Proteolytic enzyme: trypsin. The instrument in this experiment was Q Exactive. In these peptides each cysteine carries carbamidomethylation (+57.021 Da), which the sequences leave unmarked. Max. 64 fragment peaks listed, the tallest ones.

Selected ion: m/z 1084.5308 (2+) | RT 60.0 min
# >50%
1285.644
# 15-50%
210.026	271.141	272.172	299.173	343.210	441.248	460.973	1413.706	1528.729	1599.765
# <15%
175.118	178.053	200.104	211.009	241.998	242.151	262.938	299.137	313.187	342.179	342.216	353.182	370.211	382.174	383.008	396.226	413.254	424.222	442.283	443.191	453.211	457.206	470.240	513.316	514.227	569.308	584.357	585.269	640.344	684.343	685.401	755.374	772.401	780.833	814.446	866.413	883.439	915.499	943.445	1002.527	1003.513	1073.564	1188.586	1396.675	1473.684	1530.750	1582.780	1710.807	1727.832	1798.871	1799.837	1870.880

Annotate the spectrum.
{"175.12": "y(1) +R", "272.17": "y(2) +P", "343.21": "y(3) +A", "442.28": "y(4) +V", "513.32": "y(5) +A", "584.36": "y(6) +A", "685.40": "y(7) +T", "814.45": "y(8) +E", "915.50": "y(9) +T", "1002.53": "y(10) +S", "1073.56": "y(11) +A", "1188.59": "y(12) +D", "1285.64": "y(13) +P", "1413.71": "y(14) +Q", "1528.73": "y(15) +D", "1599.77": "y(16) +A", "1727.83": "y(17) +Q", "1798.87": "y(18) +A", "299.17": "b(3) +VAQ", "370.21": "b(4) +A", "441.25": "b(5) +A", "569.31": "b(6) +Q", "640.34": "b(7) +A", "755.37": "b(8) +D", "883.44": "b(9) +Q", "1396.68": "y(14)-NH3", "1710.81": "y(17)-NH3", "353.18": "b(4)-NH3", "424.22": "b(5)-NH3", "866.41": "b(9)-NH3", "342.22": "a(4)", "413.25": "a(5)", "200.10": "int AQ", "242.15": "int AAV", "271.14": "int AQA", "313.19": "int AAVA", "342.18": "int AQAA", "443.19": "int QADQ"}

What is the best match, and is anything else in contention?
VAQAAQADQPDASTETAAVAPR
Assignment confidence: 99%
Lower-ranked matches: none close